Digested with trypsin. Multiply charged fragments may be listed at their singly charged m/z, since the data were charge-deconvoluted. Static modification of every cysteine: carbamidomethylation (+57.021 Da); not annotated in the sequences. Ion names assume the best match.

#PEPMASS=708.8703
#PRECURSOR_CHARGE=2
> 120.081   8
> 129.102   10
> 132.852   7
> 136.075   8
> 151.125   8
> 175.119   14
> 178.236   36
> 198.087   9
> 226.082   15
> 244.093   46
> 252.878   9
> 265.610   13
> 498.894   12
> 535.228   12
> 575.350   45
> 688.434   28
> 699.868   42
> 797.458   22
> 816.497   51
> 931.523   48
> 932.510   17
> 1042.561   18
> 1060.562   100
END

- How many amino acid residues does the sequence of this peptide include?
  Peptide length = 12 residues.

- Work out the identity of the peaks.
  175.119 = y1, 575.350 = y5, 688.434 = y6, 816.497 = y7, 931.523 = y8, 1060.562 = y9, 244.093 = b2, 1042.561 = y9-H2O, 226.082 = b2-H2O, 699.868 = p-H2O++

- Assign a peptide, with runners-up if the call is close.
  1) QDIEDQLSSIIR [99%]

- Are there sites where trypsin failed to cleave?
  Zero missed sites.

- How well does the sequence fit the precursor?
  The theoretical value, m/z 708.8701, yields a relative error of +0.3 ppm.